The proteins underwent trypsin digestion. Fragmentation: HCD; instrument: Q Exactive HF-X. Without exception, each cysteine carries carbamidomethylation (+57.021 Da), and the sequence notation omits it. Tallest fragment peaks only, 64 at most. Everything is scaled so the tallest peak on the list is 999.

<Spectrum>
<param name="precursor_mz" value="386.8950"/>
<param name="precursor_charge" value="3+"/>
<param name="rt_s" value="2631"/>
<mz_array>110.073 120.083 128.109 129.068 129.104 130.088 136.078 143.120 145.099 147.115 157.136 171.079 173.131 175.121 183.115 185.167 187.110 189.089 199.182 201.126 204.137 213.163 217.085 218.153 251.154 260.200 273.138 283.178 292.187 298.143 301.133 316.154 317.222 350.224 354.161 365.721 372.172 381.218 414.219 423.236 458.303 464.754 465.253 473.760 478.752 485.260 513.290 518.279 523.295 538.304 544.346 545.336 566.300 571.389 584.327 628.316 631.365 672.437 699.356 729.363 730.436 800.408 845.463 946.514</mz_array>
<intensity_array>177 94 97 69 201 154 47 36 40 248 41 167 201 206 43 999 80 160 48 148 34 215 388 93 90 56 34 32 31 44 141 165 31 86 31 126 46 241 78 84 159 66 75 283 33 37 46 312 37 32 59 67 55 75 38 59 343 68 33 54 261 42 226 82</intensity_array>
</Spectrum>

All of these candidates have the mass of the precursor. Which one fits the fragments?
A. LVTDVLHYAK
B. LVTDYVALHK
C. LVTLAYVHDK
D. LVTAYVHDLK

Option A. Counting the matched b and y ions gives 13 for A, 9 for B, 7 for C and 8 for D.

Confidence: secure, 99%
Fragment matches:
110.07  imm. H
129.10  y_1-H2O
130.09  y_1-NH3
136.08  imm. Y
147.12  y_1
185.17  a_2
189.09  internal TD-CO
201.13  y_2-NH3
213.16  b_2
217.09  internal TD
218.15  y_2
251.15  internal LH
273.14  internal HY-CO
298.14  internal VTD-H2O
301.13  internal HY
316.15  internal VTD
350.22  internal VLH
365.72  y_6^2
372.17  internal HYA
381.22  y_3
414.22  internal LHY
423.24  y_7^2
464.75  y_8-H2O^2
465.25  internal DVLH
473.76  y_8^2
485.26  internal LHYA
513.29  internal VLHY
518.28  y_4
523.30  y_9^2
631.37  y_5
730.44  y_6
845.46  y_7
946.51  y_8